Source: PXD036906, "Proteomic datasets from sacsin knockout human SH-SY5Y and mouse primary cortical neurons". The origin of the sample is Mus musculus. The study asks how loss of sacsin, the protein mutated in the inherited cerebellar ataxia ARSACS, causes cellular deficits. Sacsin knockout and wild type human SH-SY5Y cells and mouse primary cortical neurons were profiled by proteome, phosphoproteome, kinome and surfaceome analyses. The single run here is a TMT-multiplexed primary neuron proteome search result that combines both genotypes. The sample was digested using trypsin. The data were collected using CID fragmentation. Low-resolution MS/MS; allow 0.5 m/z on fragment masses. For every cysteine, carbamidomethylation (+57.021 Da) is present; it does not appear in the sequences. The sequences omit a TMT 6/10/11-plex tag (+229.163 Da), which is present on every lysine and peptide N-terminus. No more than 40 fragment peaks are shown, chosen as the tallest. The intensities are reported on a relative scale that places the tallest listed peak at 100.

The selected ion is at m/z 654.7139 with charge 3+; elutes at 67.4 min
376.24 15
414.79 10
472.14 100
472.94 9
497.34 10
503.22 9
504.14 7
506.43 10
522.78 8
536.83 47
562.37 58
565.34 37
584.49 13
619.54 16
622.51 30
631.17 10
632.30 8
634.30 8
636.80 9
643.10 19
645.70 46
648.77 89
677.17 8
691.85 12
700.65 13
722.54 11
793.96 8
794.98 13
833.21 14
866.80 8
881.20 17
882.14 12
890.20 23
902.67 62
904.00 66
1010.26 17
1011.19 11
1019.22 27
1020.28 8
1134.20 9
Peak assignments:
* 376.24 = y1
* 562.37 = y2
* 833.21 = y5
* 890.20 = y6
* 1019.22 = y7
* 414.79 = b3(2+)
* 472.14 = b4(2+)
* 536.83 = b5(2+)
* 565.34 = b6(2+)
* 793.96 = b10(2+)
* 691.85 = b9-18(2+)
* 700.65 = b9(2+) or b2
* 648.77 = p-18(3+)
* 1020.28 = y7+i
Plausible peptides:
1) KLQDEGPSSWK, firm
Modified residues: only the fixed ones; Matched intensity: 51%; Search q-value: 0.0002; Taxon: Mus musculus